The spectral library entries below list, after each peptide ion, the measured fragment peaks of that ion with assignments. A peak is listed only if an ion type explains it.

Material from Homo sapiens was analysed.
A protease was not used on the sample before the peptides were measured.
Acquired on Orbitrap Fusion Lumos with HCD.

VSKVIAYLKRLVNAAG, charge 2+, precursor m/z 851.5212
  136.076 <999> = Y immonium
  315.203 <196> = b3+
  396.259 <189> = b4-H2O+
  414.271 <471> = b4+
  527.355 <135> = b5+
  700.409 <128> = y7+
  742.967 <107> = b13++
  758.471 <136> = y14++
  941.591 <177> = y9+
  1104.657 <432> = y10+
  1175.691 <643> = y11+
  1288.773 <671> = y12+
  1387.842 <220> = y13+
Conf.: 99%